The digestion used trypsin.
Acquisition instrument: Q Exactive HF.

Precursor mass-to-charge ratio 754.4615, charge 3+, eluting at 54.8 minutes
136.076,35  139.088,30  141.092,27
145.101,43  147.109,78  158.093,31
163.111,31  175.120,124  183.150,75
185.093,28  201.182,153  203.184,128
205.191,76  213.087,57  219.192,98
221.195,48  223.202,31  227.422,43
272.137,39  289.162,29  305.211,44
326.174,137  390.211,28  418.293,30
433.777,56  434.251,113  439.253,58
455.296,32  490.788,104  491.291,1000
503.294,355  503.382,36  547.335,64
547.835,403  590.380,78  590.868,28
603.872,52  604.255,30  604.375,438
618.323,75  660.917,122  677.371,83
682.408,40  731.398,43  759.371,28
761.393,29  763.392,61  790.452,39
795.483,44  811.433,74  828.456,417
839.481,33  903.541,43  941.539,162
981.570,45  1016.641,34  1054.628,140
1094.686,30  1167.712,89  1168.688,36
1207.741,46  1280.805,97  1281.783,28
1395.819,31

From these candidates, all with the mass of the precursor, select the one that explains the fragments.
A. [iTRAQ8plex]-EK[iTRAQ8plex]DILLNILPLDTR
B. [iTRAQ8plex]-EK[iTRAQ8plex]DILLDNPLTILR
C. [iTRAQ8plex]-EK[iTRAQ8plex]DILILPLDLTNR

[iTRAQ8plex]-EK[iTRAQ8plex]DILILPLDLTNR (C).

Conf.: 99%
Peak identities: 158.093 = y1-NH3, 175.120 = y1, 272.137 = y2-NH3, 289.162 = y2, 305.211 = intact tag, 390.211 = y3, 433.777 = b2++, 434.251 = b1, 439.253 = LPLD internal, 491.291 = b3++, 503.294 = y4, 547.835 = b4++, 604.375 = b5++, 618.323 = y5, 660.917 = b6++, 731.398 = y6, 811.433 = y7-NH3, 828.456 = y7, 941.539 = y8, 981.570 = b3, 1054.628 = y9, 1094.686 = b4, 1167.712 = y10, 1207.741 = b5, 1280.805 = y11, 1395.819 = y12